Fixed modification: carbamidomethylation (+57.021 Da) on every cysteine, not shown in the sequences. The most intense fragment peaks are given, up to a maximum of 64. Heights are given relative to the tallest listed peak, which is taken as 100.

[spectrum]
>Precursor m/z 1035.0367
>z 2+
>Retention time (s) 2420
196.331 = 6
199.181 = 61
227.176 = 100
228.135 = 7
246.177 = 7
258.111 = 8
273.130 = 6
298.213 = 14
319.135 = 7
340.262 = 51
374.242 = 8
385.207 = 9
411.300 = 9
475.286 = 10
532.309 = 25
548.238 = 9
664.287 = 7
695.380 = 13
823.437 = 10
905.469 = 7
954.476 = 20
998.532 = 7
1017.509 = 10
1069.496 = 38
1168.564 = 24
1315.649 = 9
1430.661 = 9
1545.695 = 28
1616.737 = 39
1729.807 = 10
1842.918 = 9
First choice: IIIIADDFVDMQYGTGAVK [high, 99%]
Elemental formula: C94H149N21O29S
Monoisotopic mass: 2068.0551 Da
Intensity explained: 87%
Backbone bonds with an ion: 15 of 18
Annotation:
199.181,a(2)
227.176,b(2)
228.135,int. GAV
246.177,y(2)
298.213,int. IIA
340.262,b(3)
374.242,y(4)
411.300,int. IIIA
475.286,y(5)
532.309,y(6)
695.380,y(7)
823.437,y(8)
954.476,y(9)
1069.496,y(10)
1168.564,y(11)
1315.649,y(12)
1430.661,y(13)
1545.695,y(14)
1616.737,y(15)
1729.807,y(16)
1842.918,y(17)

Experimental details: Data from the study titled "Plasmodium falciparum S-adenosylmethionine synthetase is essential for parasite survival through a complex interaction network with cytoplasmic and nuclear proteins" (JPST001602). Recorded for this sample: organism: Plasmodium falciparum; strain: NF54; extract: streptavidin pull-down of biotinylated proteins; method: nanoLC-MS/MS Orbitrap Exploris 480 DDA positive mode. Enzyme used for proteolysis: trypsin. The spectra were recorded with HCD fragmentation.